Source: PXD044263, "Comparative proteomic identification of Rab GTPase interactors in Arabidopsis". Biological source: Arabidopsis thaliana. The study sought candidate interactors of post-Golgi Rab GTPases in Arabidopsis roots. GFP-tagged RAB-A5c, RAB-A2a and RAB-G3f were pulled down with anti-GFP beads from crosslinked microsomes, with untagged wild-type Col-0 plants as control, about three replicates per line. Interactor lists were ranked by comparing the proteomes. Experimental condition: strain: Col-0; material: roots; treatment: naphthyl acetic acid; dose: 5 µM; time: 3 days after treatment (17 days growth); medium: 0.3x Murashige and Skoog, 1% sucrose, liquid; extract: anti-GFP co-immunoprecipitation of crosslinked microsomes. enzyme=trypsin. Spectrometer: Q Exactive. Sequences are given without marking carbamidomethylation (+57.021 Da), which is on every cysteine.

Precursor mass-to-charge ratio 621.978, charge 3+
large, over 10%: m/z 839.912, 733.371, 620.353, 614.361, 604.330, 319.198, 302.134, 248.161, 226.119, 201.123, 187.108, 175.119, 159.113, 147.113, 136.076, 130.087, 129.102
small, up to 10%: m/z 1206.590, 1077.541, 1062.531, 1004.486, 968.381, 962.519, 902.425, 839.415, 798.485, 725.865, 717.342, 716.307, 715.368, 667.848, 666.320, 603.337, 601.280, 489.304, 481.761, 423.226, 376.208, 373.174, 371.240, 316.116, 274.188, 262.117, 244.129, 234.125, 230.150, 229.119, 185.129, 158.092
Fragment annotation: {"147.113": "y1 +K", "248.161": "y2 +T", "319.198": "y3 +A", "489.304": "y5 +AV", "604.330": "y6 +D", "733.371": "y7 +E", "962.519": "y9 +TK", "481.761": "y9^2", "1077.541": "y10 +D", "1206.590": "y11 +E", "667.848": "y12^2 +K", "839.415": "y15^2 +DLD", "187.108": "b2 +SV", "302.134": "b3 +D", "129.102": "y1-H2O", "130.087": "y1-NH3", "230.150": "y2-H2O", "201.123": "y4-NH3^2", "715.368": "y7-H2O", "159.113": "a2", "229.119": "int. DL", "244.129": "int. DK", "316.116": "int. EDA", "373.174": "int. DKE", "839.912": "y15^2+i"}
Likeliest peptide: SVDLDKEDTKEDAVATK
Est. probability: 0.99
Modifications: none
Calculated mass: 1862.9109 Da
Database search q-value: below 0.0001
Residues whose order the peaks leave open: S1-V2, L4-D5, T9-K10, A13-V14